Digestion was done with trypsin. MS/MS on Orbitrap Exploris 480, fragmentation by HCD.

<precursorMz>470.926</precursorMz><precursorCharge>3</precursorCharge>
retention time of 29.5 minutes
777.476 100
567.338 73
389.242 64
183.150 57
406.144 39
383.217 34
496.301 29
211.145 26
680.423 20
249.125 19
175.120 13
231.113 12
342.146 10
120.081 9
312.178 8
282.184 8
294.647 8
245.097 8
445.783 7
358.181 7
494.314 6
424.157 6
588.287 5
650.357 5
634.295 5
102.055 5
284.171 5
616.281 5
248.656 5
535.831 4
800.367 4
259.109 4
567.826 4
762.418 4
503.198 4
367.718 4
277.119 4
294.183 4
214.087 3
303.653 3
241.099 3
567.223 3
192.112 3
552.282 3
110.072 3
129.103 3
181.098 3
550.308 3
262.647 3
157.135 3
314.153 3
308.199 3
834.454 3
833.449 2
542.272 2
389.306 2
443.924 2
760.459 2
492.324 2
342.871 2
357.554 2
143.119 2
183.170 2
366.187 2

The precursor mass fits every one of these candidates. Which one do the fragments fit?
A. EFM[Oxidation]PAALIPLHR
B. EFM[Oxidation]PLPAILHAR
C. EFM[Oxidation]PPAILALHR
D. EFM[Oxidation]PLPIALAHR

D, EFM[Oxidation]PLPIALAHR.

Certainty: secure, 99%
Peak annotations: y1 +R 175.120; y2 +H 312.178; y3 +A 383.217; y3^2 192.112; y4 +L 496.301; y4^2 248.656; y5 +A 567.338; y5^2 284.171; y6 +I 680.423; y7 +P 777.476; y7^2 389.242; y8^2 +L 445.783; y9^2 +P 494.314; y10^2 +M[Oxidation] 567.826; b2 +EF 277.119; b3 +M[Oxidation] 424.157; b5 +PL 634.295; y3-NH3 366.187; y5-NH3 550.308; y7-NH3 760.459; y10-CH4SO^2 535.831; b2-H2O 259.109; b3-H2O 406.144; b4-H2O 503.198; b5-H2O 616.281; a1 102.055; a2 249.125; internal PL-CO 183.150; internal PL 211.145; internal M[Oxidation]P 245.097; internal PIA 282.184; internal PLP 308.199; internal M[Oxidation]PL 358.181; internal PLPIA 492.324; imm. H 110.072; imm. F 120.081